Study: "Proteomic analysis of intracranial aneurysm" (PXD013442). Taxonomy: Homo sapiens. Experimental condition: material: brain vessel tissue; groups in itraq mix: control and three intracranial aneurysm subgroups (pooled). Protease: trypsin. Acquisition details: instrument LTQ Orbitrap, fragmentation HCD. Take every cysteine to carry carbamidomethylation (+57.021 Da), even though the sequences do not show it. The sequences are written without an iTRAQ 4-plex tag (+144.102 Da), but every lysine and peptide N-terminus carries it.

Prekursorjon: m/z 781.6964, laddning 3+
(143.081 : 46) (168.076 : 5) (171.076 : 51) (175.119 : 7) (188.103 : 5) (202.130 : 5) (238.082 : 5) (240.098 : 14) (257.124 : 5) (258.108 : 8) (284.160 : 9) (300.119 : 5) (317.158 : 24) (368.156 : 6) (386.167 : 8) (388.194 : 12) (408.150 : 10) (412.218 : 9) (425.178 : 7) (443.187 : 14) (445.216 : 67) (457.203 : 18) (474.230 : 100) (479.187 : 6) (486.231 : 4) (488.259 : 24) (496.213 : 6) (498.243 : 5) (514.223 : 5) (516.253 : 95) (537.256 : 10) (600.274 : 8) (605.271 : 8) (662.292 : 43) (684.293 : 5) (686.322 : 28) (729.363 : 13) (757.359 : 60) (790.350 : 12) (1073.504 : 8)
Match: GDAGAP(ox)GAP(ox)GSQGAP(ox)GLQGMP(ox)GER (confidence 75%)
Precursor neutral mass: 2342.067 Da
Labelled peaks:
* 175.12 = y1
* 474.23 = y4
* 605.27 = y5
* 662.29 = y6
* 790.35 = y7
* 1073.50 = y10
* 537.26 = y10^2
* 202.13 = b1
* 317.16 = b2
* 388.19 = b3
* 445.22 = b4
* 516.25 = b5
* 686.32 = b7
* 757.36 = b8
* 457.20 = y4-17
* 498.24 = b5-18
* 488.26 = a5
* 729.36 = a8
* 143.08 = int(P(ox)G-28)
* 171.08 = int(P(ox)G)
* 240.10 = int(P(ox)GS-18)
* 257.12 = int(QGA)
* 258.11 = int(P(ox)GS)
* 284.16 = int(P(ox)GL)
* 300.12 = int(P(ox)GE)
* 386.17 = int(P(ox)GSQ)
* 412.22 = int(P(ox)GLQ)
* 443.19 = int(P(ox)GSQG)
* 514.22 = int(P(ox)GSQGA)